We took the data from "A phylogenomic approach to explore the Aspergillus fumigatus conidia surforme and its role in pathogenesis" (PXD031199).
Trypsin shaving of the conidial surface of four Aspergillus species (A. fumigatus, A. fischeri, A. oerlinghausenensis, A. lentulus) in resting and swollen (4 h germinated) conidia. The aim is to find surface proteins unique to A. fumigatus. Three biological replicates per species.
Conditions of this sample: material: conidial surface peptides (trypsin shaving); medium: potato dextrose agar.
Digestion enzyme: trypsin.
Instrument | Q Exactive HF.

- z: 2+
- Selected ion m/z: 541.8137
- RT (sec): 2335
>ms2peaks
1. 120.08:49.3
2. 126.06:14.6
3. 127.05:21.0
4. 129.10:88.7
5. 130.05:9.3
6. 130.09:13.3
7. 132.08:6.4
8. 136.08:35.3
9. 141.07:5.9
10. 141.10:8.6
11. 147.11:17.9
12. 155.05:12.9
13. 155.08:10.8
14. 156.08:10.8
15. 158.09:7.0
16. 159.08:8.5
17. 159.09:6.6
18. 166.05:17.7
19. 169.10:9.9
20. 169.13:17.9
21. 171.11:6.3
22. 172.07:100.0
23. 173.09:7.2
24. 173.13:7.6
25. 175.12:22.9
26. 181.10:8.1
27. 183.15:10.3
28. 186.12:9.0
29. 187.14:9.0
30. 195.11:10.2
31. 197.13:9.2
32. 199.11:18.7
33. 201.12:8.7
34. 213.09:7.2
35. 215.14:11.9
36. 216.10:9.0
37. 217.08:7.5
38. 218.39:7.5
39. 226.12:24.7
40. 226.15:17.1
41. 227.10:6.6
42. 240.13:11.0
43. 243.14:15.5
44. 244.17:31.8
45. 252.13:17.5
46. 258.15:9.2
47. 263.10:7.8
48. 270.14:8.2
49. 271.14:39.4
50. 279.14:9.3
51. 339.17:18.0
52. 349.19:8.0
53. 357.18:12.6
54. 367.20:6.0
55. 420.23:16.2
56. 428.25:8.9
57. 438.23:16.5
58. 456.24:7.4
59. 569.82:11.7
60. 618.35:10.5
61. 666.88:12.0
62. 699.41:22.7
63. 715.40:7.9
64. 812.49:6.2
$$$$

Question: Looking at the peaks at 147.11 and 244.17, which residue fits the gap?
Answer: The residue matching the gap of 97.06 is proline (P), residue mass 97.05.

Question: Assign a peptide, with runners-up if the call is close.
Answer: GNVLPTASVPK - 0.99

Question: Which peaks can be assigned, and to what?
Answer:
- 147.11: y1
- 244.17: y2
- 699.41: y7
- 812.49: y8
- 172.07: b2
- 271.14: b3
- 129.10: y1-H2O
- 130.09: y1-NH3
- 226.15: y2-H2O
- 155.05: b2-NH3
- 367.20: b4-NH3
- 243.14: a3
- 240.13: internal-ASV-H2O
- 252.13: internal-PTA-H2O
- 258.15: internal-ASV
- 270.14: internal-PTA
- 357.18: internal-PTAS
- 456.24: internal-PTASV

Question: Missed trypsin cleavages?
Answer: No, none.